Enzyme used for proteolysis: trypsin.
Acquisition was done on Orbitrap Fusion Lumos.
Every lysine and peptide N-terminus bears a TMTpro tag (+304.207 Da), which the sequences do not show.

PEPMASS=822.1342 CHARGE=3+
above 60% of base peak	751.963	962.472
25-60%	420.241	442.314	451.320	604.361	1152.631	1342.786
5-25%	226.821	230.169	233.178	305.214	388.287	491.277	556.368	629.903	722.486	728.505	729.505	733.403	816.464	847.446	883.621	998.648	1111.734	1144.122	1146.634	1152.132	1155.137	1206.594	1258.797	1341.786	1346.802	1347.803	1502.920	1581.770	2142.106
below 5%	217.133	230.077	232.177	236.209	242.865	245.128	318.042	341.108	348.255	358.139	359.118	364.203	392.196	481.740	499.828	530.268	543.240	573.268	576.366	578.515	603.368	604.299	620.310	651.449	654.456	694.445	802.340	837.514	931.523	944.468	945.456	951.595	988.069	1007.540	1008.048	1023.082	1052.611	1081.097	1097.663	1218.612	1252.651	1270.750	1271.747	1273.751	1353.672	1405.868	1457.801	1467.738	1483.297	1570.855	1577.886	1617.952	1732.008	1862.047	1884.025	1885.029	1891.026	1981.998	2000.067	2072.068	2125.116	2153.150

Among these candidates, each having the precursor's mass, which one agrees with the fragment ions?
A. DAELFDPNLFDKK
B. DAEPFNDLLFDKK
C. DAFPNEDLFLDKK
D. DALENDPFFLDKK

Answer D: DALENDPFFLDKK. The counts of b and y ions that match are 16 for A, 14 for B, 16 for C and 24 for D.

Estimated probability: 99%
Explained peaks:
451.320,y1
883.621,y2
442.314,y2^2
998.648,y3
499.828,y3^2
1111.734,y4
556.368,y4^2
1258.797,y5
629.903,y5^2
1405.868,y6
1502.920,y7
751.963,y7^2
1617.952,y8
1023.082,y12^2
420.241,b1
491.277,b2
604.361,b3
733.403,b4
847.446,b5
962.472,b6
1206.594,b8
1353.672,b9
1581.770,b11
1007.540,b12^2
944.468,b6-18
576.366,a3
816.464,p-17^3
217.133,internal PF-28
230.077,internal ND
245.128,internal PF
341.108,internal END-18
359.118,internal END
392.196,internal PFF
620.310,internal PFFLD
1052.611,internal PFFLDK
305.214,whole tag
1008.048,b12^2 13C